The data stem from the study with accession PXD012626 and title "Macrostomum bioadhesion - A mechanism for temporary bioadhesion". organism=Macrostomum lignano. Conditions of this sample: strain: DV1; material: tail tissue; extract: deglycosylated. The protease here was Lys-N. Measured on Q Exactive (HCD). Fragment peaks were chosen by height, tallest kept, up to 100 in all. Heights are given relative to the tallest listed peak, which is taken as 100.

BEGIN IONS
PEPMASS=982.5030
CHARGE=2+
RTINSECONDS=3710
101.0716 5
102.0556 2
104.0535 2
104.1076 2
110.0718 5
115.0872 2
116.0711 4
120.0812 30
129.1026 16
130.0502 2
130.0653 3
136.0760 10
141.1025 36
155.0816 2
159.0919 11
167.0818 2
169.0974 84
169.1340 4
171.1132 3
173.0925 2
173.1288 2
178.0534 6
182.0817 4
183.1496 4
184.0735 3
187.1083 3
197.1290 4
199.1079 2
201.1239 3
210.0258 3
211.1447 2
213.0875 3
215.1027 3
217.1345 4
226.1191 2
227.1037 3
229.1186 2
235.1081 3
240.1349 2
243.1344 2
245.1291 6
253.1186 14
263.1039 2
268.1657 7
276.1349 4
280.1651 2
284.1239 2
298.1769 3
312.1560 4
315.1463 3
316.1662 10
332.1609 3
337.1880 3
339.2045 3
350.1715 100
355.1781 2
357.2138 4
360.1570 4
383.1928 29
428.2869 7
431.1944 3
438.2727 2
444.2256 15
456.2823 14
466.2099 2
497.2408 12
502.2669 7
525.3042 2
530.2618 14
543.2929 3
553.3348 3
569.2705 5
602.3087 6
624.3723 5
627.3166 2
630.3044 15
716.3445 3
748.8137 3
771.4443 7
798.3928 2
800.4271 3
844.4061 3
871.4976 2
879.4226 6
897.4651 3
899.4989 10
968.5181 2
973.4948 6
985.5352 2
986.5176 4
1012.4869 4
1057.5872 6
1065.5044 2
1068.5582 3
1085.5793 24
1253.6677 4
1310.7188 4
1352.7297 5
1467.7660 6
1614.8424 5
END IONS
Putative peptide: KLDVPAFQWPAVDFPAY [99%]
Modifications: none | Chemical formula: C97H134N20O24 | Precursor mass error: +1.8 ppm | Bond coverage: 13 of 16
Annotated peaks: immonium Q at 101.0716, immonium F at 120.0812, immonium Y at 136.0760, int. PA-CO at 141.1025, immonium W at 159.0919, int. PA at 169.0974, int. VP-CO at 169.1340, int. AV at 171.1132, y1 at 182.0817, int. DV-CO at 187.1083, int. VP at 197.1290, int. LD-CO at 201.1239, int. DV at 215.1027, int. FP-CO at 217.1345, int. LD at 229.1186, y2-H2O at 235.1081, int. FP at 245.1291, y2 at 253.1186, int. DF at 263.1039, int. VPA at 268.1657, int. FQ at 276.1349, int. DVP at 312.1560, int. QW at 315.1463, int. PAF at 316.1662, y3-H2O at 332.1609, b3-H2O at 339.2045, y3 at 350.1715, int. WPA at 355.1781, b3 at 357.2138, int. DFP at 360.1570, int. DVPA at 383.1928, a4 at 428.2869, int. DFPA at 431.1944, b4-H2O at 438.2727, int. PAFQ at 444.2256, b4 at 456.2823, y4 at 497.2408, int. PAVDF at 530.2618, b9++ at 543.2929, b5 at 553.3348, b6 at 624.3723, int. PAVDFP at 627.3166, int. PAFQW at 630.3044, b7 at 771.4443, y8 at 879.4226, b8 at 899.4989, prec-H2O++ at 973.4948, a9 at 1057.5872, y9 at 1065.5044, b9-NH3 at 1068.5582, b9 at 1085.5793, b11 at 1253.6677, b12 at 1352.7297, b13 at 1467.7660, b14 at 1614.8424